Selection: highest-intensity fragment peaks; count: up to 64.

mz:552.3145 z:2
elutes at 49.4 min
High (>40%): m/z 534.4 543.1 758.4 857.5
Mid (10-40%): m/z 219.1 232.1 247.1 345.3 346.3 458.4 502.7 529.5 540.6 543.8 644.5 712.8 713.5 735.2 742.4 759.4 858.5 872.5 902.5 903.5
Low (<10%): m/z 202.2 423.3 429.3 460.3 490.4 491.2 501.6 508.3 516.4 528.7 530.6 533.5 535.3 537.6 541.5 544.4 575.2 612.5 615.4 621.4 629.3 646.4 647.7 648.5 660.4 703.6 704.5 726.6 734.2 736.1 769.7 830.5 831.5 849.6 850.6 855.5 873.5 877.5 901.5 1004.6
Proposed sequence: VFVNDAIIGR 0.99
Calculated monoisotopic mass: 1102.6135 Da
Mass error: +0.9 ppm
Share of listed intensity explained: 56%
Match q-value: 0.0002
From protein: Diguanylate kinase signaling protein (CD630_33650, Q180L1)
Location: 234-243
Measured neutral mass: 1102.614 Da
Stretches of unproven order: G9-R10
What each peak is:
219.1: a2
232.1: y2
247.1: b2
345.3: y3
346.3: b3
429.3: y8++
458.4: y4
460.3: b4
529.5: y5
530.6: y5 iso1
543.1: parent-H2O++
575.2: b5
629.3: b6-NH3
644.5: y6
646.4: b6
742.4: b7-NH3
758.4: y7
855.5: b8-NH3
857.5: y8
858.5: y8 iso1
872.5: b8
873.5: b8 iso1
901.5: a9
1004.6: y9

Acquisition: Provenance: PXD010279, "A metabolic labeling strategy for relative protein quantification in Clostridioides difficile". Sample source (organism): Clostridioides difficile 630. The study establishes 15N metabolic labeling for relative protein quantification in Clostridioides difficile 630Δerm. Cytosolic proteomes of cells grown in complex medium (BHI) and two minimal media (CDMM, CDCM), harvested in late exponential and early stationary phase in biological triplicates, were spiked with a 15N-labelled heavy standard and compared with label-free quantification (NSAF, LFQ). Recorded for this sample: strain: 630Δerm; material: cells; extract: cytosolic protein fraction; medium: brain heart infusion (BHI) complex medium; time: late exponential phase; internal standard: 15N-labelled cells grown on 15N-CDCM. The proteins had been digested by trypsin. Spectra were recorded on LTQ Orbitrap Velos using CID fragmentation. Expect fragment mass errors of up to 0.5 m/z.